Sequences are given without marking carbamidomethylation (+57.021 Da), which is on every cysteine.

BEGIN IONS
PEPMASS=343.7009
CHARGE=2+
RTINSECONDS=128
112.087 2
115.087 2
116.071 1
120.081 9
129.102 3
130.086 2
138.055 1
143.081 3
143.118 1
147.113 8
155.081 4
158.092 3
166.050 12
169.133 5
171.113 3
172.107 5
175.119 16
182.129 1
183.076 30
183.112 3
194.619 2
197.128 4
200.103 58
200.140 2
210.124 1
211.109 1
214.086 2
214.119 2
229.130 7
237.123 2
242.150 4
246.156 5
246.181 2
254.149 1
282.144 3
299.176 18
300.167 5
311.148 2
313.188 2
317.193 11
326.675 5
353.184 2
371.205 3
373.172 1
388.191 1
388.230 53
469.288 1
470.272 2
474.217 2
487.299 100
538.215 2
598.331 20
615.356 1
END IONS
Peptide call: AQVAAAR [confident, 99%]
Modifications: none
Formula: C28H51N11O9
Calculated mass: 685.3871 Da
Precursor error: +0.2 ppm
Share of listed intensity explained: 78%
Bond coverage: 6 of 6
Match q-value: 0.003
Organism: Marchantia polymorpha
Identified fragments: {"imm(R-NH3)": 112.087, "internal AA-CO": 115.087, "internal AA": 143.081, "internal VA-CO": 143.118, "y1-NH3+": 158.092, "internal VA": 171.113, "a2+": 172.107, "y1+": 175.119, "b2-NH3+": 183.076, "y4++": 194.619, "b2+": 200.103, "internal AAA": 214.119, "y2-NH3+": 229.130, "internal VAA": 242.150, "y2+": 246.156, "b3-NH3+": 282.144, "y3-NH3+": 300.167, "internal VAAA": 313.188, "y3+": 317.193, "b4-NH3+": 353.184, "y4-NH3+": 371.205, "y4+": 388.230, "y5-NH3+": 470.272, "y5+": 487.299, "y6-NH3+": 598.331, "y6+": 615.356}

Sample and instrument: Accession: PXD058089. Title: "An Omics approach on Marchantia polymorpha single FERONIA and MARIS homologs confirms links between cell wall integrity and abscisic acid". The sample comes from Marchantia polymorpha. Sample details: run type: fraction series; material: thallus with rhizoids; pooled conditions: Tak-1, Tak-2, Mpfer-1, Mpmri-1; extract: strong cation exchange fractionation; fraction: SCX fraction 5. Cleavage enzyme: trypsin. Instrument = Q Exactive Plus; fragmentation = HCD.